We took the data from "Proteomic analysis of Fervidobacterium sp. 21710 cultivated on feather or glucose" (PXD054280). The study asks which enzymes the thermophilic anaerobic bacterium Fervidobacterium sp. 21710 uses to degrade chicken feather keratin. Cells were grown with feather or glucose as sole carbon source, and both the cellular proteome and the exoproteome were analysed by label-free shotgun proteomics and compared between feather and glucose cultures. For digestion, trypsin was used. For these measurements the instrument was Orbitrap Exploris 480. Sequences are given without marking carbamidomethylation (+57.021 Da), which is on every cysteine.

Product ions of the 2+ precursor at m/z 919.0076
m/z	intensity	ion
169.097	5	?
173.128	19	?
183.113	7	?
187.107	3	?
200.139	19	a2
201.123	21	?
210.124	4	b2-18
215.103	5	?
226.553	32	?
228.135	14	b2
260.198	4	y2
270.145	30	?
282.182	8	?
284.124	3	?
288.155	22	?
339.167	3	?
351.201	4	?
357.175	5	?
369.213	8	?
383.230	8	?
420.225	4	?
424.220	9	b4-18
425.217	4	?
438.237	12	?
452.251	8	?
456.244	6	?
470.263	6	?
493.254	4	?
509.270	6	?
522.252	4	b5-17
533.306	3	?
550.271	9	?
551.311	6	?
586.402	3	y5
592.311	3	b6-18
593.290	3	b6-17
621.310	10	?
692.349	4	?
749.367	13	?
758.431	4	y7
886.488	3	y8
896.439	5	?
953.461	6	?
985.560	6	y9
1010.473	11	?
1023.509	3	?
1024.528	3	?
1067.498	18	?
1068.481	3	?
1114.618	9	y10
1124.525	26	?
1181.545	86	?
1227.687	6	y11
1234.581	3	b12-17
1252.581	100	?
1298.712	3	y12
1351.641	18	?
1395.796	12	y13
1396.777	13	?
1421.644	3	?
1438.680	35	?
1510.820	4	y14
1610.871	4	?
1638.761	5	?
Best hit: QVVDPAIEVQGDNVIIK
Reliability: 99%
Chemical formula: C81H137N21O27
Calculated monoisotopic mass: 1835.9993 Da
Mass error: +0.7 ppm
Explained intensity: 16%
Backbone bonds with an ion: 11 of 16
Stretches of unproven order: Q1-V2, G11-D12, N13-I15, I16-K17
Probable co-eluting peptide: SISISVAGGGGGFGAAGGFGGR (2+, m/z 919.96): b2 201.123, b3 288.155, y5 493.254, y6 550.271, y7 621.310, y8 692.349, y9 749.367, y10 896.439, y11 953.461, y13 1067.498, y14 1124.525, y15 1181.545, y16 1252.581, y18 1438.680